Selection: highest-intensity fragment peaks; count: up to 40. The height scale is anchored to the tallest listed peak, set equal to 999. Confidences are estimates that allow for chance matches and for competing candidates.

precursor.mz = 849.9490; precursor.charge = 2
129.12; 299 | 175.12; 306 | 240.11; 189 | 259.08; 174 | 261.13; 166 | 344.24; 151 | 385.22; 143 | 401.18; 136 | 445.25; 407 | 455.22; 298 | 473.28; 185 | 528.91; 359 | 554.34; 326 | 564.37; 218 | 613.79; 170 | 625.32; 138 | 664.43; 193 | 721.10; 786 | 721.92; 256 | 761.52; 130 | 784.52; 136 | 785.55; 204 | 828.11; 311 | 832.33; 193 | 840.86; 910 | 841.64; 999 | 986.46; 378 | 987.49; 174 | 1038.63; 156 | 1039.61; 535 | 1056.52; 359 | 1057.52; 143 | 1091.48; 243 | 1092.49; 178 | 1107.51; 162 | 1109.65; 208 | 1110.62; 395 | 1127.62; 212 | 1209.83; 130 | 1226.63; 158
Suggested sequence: GSNLTVAPVVNSDNRR
Assignment confidence: 99%
Modifications: none; Chemical formula: C69H119N25O25; Error: +1.5 ppm; Explained intensity: 53%; Bond coverage: 8 of 15; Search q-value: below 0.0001; Taxon: Mus musculus; Measured neutral mass: 1697.883 Da
Peak labels: 175.12 -> y(1) | 445.25 -> y(3) | 761.52 -> y(6) | 1056.52 -> y(9) | 528.91 -> y(9)++ | 1127.62 -> y(10) | 564.37 -> y(10)++ | 1226.63 -> y(11) | 613.79 -> y(11)++ | 664.43 -> y(12)++ | 721.10 -> y(13)++ | 259.08 -> b(3) | 473.28 -> b(5) | 1038.63 -> y(9)-H2O | 1109.65 -> y(10)-H2O | 455.22 -> b(5)-H2O | 554.34 -> b(6)-H2O | 625.32 -> b(7)-H2O | 344.24 -> a(4) | 840.86 -> parent-H2O++ | 1057.52 -> y(9) 13C

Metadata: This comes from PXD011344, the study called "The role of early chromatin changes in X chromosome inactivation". Derived from Mus musculus. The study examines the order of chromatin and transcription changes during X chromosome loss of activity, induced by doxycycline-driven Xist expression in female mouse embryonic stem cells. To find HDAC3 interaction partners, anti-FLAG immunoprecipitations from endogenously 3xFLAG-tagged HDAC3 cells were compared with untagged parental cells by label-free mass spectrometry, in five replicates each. Sample details: strain: TX1072 female embryonic stem cell line or derived clone; material: embryonic stem cell nuclear extract; extract: anti-FLAG immunoprecipitation, on-bead digest. Proteolysis was carried out with trypsin. MS instrument: Orbitrap Fusion | fragmentation: HCD. Expect fragment mass errors of up to 0.5 m/z.